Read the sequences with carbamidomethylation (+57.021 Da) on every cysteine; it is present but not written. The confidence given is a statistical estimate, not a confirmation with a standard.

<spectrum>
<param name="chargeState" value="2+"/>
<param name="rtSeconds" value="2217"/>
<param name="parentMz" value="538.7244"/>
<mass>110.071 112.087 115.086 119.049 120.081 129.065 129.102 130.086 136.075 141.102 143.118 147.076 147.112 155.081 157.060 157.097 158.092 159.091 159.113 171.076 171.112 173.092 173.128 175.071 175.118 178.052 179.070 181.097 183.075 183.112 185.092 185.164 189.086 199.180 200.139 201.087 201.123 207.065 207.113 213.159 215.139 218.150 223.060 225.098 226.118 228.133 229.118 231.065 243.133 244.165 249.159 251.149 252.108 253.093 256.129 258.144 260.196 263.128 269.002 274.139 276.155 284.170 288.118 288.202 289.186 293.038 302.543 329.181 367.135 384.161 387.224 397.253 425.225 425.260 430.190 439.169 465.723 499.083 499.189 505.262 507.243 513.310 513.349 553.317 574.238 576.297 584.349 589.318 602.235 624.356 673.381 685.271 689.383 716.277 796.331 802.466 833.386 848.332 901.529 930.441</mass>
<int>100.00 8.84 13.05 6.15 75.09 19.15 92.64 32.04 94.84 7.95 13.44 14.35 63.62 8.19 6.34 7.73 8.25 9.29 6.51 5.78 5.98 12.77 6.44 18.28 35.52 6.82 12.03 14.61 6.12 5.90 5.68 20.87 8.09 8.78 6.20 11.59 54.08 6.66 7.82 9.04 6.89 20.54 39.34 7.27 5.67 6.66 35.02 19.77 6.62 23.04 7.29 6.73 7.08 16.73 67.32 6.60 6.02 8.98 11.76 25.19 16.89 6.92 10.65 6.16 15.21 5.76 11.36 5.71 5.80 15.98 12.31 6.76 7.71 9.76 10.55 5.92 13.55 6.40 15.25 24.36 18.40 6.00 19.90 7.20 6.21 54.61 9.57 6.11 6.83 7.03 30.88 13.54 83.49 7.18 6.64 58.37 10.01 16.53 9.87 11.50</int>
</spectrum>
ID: VEYWDHNN
Chance of being right: 60%
Lower-ranked matches: anything else [40%]
Assignments: imm. H at 110.071, imm. Y at 136.075, a2 at 201.123, b2 at 229.118, y6 at 848.332, y3 at 384.161, y4 at 499.189, y5 at 685.271, imm. W at 159.091, int YWDH at 602.235, int WDH at 439.169, y3-NH3 at 367.135

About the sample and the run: Proteins were subjected to digestion with trypsin. Run on Orbitrap Exploris 480, fragmented with HCD.